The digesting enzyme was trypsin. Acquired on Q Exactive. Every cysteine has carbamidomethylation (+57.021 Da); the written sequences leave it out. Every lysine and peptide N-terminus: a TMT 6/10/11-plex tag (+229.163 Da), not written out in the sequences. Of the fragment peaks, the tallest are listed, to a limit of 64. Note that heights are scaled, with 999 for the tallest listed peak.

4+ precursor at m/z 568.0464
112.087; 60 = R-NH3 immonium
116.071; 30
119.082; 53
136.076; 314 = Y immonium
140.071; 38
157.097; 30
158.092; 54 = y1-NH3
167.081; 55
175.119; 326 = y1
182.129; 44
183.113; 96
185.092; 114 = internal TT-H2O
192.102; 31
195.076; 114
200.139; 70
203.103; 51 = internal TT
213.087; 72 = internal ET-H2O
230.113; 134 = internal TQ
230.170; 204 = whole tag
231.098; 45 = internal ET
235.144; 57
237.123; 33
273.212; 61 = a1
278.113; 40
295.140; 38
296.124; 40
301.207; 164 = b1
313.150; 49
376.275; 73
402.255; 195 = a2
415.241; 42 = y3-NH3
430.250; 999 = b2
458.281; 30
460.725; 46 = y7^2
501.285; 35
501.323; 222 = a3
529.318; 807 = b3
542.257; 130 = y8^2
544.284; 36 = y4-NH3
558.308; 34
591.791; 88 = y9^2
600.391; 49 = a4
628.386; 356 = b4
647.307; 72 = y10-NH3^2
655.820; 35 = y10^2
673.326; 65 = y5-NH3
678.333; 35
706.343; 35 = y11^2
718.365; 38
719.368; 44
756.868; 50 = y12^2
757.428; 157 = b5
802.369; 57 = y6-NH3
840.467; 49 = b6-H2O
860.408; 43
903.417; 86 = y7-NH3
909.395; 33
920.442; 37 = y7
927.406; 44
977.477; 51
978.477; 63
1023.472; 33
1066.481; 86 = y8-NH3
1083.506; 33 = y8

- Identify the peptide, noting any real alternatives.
  AEVVETTQVYTEEETRR (0.90)

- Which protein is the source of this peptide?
  Plectin (PLEC, Q15149), residues 3686 to 3702.

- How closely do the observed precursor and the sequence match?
  Calc. m/z 568.0432, error +5.6 ppm.

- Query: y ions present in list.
  y1, y7, y8, y9, y10, y11 and y12.